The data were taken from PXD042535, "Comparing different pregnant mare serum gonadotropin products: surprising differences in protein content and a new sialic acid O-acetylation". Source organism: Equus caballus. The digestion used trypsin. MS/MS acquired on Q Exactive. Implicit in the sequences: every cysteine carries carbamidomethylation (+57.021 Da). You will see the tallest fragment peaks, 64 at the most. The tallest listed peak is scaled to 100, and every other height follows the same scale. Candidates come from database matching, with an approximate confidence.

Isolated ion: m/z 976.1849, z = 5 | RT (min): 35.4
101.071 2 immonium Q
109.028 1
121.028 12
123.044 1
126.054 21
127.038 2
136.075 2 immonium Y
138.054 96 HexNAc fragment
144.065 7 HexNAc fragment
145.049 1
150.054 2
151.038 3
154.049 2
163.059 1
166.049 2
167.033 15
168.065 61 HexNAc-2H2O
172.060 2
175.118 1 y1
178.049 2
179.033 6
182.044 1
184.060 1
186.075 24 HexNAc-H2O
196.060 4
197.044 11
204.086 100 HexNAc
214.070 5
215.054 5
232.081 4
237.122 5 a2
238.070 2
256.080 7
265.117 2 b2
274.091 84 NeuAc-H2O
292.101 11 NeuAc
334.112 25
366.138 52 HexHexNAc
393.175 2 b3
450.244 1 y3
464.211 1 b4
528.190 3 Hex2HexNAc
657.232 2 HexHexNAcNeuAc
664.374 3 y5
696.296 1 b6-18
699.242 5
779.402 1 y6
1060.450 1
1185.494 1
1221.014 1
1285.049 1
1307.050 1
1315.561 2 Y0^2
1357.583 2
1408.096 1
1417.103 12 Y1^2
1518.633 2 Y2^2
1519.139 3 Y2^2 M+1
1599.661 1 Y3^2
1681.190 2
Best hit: TYQASYFYCDAN(+2245.80)HTEDTIQFR isolated at M+1
Reliability: 0.90
Calculated monoisotopic mass: 4874.9170 Da | Backbone bonds with an ion: 7 of 20 | Taxon: Equus caballus